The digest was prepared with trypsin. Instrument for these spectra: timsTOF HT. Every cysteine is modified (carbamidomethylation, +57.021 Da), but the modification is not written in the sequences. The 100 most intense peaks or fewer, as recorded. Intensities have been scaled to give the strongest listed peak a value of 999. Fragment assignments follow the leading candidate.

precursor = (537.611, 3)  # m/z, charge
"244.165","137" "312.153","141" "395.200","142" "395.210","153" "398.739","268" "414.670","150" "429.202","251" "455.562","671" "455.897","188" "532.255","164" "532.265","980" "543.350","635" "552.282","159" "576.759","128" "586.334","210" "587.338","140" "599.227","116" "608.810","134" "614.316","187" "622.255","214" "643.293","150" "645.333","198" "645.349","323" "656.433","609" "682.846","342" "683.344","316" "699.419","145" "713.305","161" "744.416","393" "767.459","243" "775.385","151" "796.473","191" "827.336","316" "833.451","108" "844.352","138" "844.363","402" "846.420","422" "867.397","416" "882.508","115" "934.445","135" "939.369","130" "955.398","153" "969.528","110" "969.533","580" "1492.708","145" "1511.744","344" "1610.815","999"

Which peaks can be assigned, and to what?
395.200 [y3 +YGR] | 532.265 [y4 +H] | 645.349 [y5 +L] | 744.416 [y6 +V] | 969.528 [y8 +PQ] | 614.316 [y10++ +EE] | 682.846 [y11++ +H] | 455.562 [y11+++] | 1511.744 [y12 +F] | 867.397 [b7] | 608.810 [b10++ +VLH] | 1610.815 [precursor] | 455.897 [y11+++ 13C] | 683.344 [y11++ 13C]

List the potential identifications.
VFHEEPQVLHYGR
Reliability: 99%